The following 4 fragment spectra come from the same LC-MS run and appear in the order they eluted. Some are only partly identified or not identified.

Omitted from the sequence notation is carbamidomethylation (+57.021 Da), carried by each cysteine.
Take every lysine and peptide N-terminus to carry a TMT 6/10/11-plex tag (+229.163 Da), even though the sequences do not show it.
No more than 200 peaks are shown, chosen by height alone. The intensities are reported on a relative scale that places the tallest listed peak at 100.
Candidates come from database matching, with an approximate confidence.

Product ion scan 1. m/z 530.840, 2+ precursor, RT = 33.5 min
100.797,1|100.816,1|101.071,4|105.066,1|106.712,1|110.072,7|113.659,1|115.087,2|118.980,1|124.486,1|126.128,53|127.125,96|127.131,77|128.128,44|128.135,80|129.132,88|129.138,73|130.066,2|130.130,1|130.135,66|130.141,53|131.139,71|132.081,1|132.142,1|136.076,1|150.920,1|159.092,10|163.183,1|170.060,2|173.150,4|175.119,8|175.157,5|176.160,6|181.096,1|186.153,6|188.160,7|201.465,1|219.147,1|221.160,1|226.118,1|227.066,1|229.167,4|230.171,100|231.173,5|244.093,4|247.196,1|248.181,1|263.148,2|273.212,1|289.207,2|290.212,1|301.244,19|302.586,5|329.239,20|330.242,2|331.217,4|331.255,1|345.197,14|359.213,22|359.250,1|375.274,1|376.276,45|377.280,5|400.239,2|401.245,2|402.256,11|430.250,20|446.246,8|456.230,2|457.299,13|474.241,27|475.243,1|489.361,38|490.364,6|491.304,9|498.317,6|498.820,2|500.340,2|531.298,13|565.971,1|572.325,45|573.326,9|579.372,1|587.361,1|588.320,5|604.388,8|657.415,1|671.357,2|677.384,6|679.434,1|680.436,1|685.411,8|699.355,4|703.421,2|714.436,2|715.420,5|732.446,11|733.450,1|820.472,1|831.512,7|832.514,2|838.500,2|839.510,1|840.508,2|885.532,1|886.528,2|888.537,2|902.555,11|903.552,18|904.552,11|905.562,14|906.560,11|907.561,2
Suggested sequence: no reliable match
Observed mass: 1059.665 Da

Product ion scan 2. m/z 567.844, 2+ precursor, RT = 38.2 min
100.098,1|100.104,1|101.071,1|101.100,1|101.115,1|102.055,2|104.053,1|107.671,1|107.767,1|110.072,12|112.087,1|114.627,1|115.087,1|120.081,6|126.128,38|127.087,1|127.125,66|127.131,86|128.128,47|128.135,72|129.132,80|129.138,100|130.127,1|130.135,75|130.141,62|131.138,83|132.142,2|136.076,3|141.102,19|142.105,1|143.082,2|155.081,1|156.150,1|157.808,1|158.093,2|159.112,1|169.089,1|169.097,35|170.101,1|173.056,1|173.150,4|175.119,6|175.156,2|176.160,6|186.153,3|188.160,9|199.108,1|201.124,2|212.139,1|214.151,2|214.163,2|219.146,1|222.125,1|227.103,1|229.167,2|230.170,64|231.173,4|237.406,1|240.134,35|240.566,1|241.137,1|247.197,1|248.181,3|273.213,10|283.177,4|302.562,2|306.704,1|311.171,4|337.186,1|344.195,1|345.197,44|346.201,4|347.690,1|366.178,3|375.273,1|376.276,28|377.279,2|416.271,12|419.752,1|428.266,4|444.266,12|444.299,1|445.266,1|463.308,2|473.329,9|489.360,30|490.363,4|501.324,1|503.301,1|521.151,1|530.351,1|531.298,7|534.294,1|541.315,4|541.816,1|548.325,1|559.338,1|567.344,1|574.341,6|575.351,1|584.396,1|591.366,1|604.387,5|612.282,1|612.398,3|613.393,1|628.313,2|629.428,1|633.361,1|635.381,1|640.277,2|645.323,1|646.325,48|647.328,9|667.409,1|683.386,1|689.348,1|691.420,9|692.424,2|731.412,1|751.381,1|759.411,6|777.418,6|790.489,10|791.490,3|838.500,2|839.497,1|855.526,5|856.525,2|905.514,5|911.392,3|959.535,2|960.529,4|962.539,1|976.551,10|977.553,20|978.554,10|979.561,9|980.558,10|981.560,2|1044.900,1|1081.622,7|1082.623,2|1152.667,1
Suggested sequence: not identified
Observed mass: 1133.673 Da

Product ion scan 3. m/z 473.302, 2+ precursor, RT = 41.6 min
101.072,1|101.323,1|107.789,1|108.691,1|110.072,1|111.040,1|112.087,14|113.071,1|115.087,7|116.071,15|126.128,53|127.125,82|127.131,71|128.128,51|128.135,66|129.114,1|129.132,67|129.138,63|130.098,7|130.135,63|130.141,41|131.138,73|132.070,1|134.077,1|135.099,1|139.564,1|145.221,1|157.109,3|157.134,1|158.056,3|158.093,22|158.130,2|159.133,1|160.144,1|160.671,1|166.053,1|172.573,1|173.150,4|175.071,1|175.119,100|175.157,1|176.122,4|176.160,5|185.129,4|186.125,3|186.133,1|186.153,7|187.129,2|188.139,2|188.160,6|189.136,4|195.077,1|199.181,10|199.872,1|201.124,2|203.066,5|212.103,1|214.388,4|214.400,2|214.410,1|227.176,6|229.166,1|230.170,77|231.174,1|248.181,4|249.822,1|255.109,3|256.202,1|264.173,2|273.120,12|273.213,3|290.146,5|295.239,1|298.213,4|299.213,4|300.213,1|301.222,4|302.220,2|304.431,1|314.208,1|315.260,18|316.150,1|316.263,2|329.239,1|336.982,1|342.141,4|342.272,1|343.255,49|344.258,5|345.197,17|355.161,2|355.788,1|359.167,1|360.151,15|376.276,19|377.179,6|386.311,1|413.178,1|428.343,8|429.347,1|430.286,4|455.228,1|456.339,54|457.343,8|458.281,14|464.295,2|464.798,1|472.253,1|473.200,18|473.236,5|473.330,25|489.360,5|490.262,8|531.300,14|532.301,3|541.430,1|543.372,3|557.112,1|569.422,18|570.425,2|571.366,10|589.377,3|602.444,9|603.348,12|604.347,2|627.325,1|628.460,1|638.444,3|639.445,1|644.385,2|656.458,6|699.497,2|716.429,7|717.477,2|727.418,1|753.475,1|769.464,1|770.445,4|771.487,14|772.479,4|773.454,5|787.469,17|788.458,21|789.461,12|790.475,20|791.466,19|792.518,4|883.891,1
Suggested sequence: no reliable match
Observed mass: 944.589 Da

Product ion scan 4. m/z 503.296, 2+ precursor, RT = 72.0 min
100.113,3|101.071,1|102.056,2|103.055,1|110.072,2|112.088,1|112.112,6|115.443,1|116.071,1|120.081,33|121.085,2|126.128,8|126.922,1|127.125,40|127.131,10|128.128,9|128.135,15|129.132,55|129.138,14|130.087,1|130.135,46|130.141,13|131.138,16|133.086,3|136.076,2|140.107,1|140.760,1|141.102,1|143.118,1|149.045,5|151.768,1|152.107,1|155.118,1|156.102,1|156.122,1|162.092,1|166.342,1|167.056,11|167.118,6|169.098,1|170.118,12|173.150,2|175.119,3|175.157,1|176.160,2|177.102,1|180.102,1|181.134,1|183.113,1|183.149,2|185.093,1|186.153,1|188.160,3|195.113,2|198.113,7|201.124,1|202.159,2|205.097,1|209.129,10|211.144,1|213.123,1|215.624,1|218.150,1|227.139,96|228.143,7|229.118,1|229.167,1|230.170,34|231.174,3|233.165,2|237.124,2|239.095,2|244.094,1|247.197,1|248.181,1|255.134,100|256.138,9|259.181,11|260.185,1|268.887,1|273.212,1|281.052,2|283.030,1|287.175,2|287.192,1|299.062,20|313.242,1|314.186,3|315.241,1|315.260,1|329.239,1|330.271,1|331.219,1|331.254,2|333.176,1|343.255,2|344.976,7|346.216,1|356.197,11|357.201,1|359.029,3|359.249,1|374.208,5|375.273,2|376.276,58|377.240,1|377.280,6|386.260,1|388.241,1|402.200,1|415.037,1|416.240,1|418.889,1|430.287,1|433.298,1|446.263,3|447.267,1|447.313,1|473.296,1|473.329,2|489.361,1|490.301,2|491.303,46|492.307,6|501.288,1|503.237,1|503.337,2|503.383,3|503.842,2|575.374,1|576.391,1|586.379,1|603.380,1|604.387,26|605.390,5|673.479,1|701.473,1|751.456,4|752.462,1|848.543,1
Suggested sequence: no confident match
Observed mass: 1004.577 Da

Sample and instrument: Taxonomy: Mus musculus. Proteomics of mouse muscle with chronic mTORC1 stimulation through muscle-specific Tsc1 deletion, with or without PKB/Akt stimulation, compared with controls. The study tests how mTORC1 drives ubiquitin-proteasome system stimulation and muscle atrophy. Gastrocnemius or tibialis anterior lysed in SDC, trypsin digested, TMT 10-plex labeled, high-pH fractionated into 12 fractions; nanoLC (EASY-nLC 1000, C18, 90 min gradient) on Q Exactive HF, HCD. Sample details: material: skeletal muscle. Peptides were generated by digestion with trypsin. The measurements were made on Q Exactive HF.